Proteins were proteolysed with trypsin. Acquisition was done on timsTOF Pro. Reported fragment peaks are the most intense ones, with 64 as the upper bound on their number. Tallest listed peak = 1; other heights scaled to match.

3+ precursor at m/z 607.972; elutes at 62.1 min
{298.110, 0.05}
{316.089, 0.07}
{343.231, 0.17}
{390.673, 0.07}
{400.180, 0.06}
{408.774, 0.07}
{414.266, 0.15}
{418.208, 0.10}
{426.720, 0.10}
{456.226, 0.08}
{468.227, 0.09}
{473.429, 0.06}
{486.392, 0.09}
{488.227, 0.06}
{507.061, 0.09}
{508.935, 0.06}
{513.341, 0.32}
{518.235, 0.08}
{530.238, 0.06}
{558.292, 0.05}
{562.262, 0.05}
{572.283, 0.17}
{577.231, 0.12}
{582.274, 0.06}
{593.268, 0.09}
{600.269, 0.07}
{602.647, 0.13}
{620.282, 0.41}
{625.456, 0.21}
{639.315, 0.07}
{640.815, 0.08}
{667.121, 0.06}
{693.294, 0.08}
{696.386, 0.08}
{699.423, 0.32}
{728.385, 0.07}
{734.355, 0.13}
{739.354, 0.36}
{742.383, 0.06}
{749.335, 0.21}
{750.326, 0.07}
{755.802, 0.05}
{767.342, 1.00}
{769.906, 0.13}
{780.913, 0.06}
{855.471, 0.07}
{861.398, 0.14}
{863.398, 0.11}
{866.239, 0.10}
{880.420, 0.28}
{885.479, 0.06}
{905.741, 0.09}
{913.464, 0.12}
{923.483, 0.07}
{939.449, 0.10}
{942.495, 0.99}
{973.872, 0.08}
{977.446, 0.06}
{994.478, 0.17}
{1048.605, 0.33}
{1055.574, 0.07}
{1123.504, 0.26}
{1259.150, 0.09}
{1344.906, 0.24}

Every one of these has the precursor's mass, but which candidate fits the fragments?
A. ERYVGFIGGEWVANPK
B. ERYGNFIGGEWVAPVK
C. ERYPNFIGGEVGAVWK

Candidate B: ERYGNFIGGEWVAPVK. Series b and y, matched ions: 0 for A, 13 for B and 1 for C.

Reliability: confident
Ion assignments:
767.34,b6
942.50,y9
620.28,b5
699.42,y6
513.34,y5
880.42,b7
1123.50,b10
749.34,b6-H2O
994.48,b9
343.23,y3
414.27,y4
863.40,b7-NH3
750.33,b6-NH3
1055.57,y10
885.48,y8
977.45,b9-NH3
488.23,b4-H2O
562.26,b10^2+